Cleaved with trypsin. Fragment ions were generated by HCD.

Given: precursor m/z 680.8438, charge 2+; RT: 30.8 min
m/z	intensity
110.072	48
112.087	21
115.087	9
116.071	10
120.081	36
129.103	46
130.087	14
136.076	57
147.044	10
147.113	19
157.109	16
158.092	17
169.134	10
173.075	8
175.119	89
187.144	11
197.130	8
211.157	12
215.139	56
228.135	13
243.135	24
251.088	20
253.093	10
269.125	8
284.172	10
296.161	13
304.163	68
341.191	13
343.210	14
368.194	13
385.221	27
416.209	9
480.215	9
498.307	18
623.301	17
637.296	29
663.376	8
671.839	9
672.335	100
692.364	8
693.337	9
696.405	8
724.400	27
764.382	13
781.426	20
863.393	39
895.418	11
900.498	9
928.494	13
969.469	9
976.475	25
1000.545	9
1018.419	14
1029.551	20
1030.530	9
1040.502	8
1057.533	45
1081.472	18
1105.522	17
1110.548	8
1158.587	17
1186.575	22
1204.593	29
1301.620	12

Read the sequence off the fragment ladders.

For the precursor at m/z 680.8438 in charge state 2+, the neutral mass is 1359.673 Da.

y ions, from the C-terminus, starting at water plus a proton (19.018):
y1 175.119: +156.101 = R
y2 304.163: +129.044 = E
y? 637.296: +333.133 = possibly F + W, or M(+15.99) + W (order not shown)
y? 863.393: +226.097 = possibly E + P (order not shown)
y? 976.475: +113.082 = L/I
y? 1105.522: +129.047 = E
y? 1204.593: +99.071 = V
Final y -> MH+: 156.09 = R

b series, reading in from the N-terminus, initial value a proton (1.007):
b? 385.221: +384.214 = a gap, left open
b? 498.307: +113.086 = L/I
b? 724.400: +226.093 = possibly E + P (order not shown)
b? 781.426: +57.026 = G
b? 928.494: +147.068 = F
b? 1057.533: +129.039 = E
b? 1186.575: +129.042 = E
Remaining mass between the last b ion and MH+ - H2O: 156.09 = R

Sequence with mass gaps: RVEL{226.093}GFEER. Leu and Ile weigh the same, so both are written L.

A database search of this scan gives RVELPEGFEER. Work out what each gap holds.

The gap of 226.093 is PE, calculated 226.095.
Calculated mass 1359.678 Da; observed 1359.673 Da.

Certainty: 99%
Peak assignments: 672.335: p-NH3++; 175.119: y1; 304.163: y2; 215.139: EL-CO internal; 1057.533: b9; 863.393: y7; 120.081: imm. F; 637.296: y5; 1204.593: y10; 385.221: b3; 724.400: b6; 976.475: y8; 243.135: EL internal; 1186.575: b10; 112.087: imm. R-NH3; 781.426: b7; 498.307: b4; 1105.522: y9; 158.092: y1-NH3; 1158.587: a10; 157.109: y1-H2O; 368.194: b3-NH3; 928.494: b8; 900.498: a8; 671.839: p-H2O++; 1040.502: b9-NH3; 696.405: a6